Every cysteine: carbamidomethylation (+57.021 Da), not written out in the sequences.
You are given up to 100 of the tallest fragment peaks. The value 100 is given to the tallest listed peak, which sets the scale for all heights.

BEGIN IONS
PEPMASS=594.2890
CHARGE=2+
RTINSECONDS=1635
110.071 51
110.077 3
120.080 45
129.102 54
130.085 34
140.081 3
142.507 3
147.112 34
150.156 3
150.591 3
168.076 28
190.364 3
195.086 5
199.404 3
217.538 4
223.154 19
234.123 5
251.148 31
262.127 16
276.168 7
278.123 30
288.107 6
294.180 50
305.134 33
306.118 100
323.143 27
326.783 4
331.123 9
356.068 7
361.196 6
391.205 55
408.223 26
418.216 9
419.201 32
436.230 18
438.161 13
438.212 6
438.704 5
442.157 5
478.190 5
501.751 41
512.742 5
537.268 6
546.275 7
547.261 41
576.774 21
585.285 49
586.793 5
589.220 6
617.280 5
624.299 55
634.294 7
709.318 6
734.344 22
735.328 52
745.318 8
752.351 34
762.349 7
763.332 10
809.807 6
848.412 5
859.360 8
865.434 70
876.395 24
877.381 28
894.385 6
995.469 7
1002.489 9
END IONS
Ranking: {"QGHLQSENFK": "almost certain"}
Modifications: none; Monoisotopic mass: 1186.5731 Da; Precursor mass error: -8.1 ppm; Source protein: U2 snRNP-associated SURP motif-containing protein (U2SURP, O15042); Residues: 638-647; Protein's organism: Homo sapiens; Neutral mass: 1186.563 Da; Order not fixed by the main ion series: Q1-G2
Peak assignments:
mz,ion
110.07,immonium H
120.08,immonium F
129.10,y1-H2O
130.09,y1-NH3
147.11,y1
168.08,b2-H2O
195.09,internal GH
223.15,internal HL-CO
251.15,internal HL
276.17,y2-H2O
294.18,y2
305.13,b3-H2O
306.12,b3-NH3
323.14,b3
331.12,internal SEN
391.21,y3-NH3
408.22,y3
418.22,b4-H2O
419.20,b4-NH3
436.23,b4
438.70,b8-H2O^2+
478.19,internal SENF
501.75,y8^2+
537.27,y4
546.28,b5-H2O
547.26,b5-NH3
585.29,precursor-H2O^2+
624.30,y5
634.29,b6-NH3
734.34,y6-H2O
735.33,y6-NH3
752.35,y6
762.35,b7-H2O
763.33,b7-NH3
848.41,y7-NH3
865.43,y7
876.40,b8-H2O
877.38,b8-NH3
1002.49,y8

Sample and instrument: Species: Homo sapiens. MS2 fragmentation method: HCD.